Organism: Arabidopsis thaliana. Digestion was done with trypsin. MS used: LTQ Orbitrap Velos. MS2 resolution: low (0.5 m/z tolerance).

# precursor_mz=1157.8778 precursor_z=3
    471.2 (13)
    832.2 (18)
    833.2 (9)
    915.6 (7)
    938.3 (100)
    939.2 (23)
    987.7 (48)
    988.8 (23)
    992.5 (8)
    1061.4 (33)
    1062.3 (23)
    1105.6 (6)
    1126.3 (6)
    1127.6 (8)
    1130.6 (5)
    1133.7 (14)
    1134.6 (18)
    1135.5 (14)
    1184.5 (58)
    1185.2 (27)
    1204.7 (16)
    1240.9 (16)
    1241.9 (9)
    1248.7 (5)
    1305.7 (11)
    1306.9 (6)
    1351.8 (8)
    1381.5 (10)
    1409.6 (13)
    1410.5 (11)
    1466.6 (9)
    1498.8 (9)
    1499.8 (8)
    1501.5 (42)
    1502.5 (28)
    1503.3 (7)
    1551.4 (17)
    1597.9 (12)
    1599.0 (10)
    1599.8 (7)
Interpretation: HYAVAIGC[Trioxidation]EIVFFVPDREEDFASYTEFLR
ID confidence: 35%
Explained peaks:
938.3	y15(2+)
1184.5	y19(2+)
987.7	y16(2+)
1501.5	y25(2+)
1061.4	y17(2+)
832.2	y13(2+)
1134.6	y18(2+)
1240.9	y20(2+)
1204.7	b11
1133.7	y9
471.2	b4
1409.6	y23(2+)
1597.9	b14
1599.0	b14 isotope
1498.8	b13
1351.8	b12
1499.8	b13 isotope
992.5	b9
915.6	y7
1105.6	b10
1248.7	y10